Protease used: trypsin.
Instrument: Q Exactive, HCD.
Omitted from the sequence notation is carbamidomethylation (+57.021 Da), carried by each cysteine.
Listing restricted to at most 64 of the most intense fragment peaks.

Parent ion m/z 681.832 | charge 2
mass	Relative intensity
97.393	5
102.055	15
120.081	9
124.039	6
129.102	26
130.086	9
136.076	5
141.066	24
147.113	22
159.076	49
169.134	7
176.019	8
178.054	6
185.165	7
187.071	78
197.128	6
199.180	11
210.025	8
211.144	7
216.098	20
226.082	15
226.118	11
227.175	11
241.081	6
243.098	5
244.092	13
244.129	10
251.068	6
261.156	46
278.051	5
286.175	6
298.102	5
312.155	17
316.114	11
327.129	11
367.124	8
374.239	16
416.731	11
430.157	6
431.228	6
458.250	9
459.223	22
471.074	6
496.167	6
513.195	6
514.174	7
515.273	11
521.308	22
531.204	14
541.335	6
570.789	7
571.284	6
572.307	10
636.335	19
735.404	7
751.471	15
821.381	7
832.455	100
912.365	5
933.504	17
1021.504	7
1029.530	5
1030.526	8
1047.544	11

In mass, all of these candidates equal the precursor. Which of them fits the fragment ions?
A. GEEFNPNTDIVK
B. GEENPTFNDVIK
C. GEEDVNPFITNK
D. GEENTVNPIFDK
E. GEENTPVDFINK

Answer: E

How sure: 99%
Fragment annotation:
* 832.46 = y7
* 187.07 = b2
* 159.08 = a2
* 261.16 = y2
* 129.10 = y1-H2O
* 459.22 = internal-PVDF
* 521.31 = y4
* 147.11 = y1
* 216.10 = internal-NT
* 636.34 = y5
* 933.50 = y8
* 312.16 = internal-PVD
* 374.24 = y3
* 102.06 = Imm-E
* 226.08 = internal-EN-H2O
* 531.20 = b5
* 244.09 = internal-EN
* 1047.54 = y9
* 416.73 = y7++
* 316.11 = b3
* 515.27 = y9-H2O++
* 244.13 = y2-NH3
* 572.31 = internal-PVDFI
* 130.09 = y1-NH3
* 120.08 = Imm-F
* 458.25 = y8-H2O++
* 1030.53 = y9-NH3
* 735.40 = y6
* 514.17 = b5-NH3
* 169.13 = internal-PV-CO
* 513.20 = b5-H2O
* 197.13 = internal-PV
* 430.16 = b4
* 298.10 = b3-H2O
* 1029.53 = y9-H2O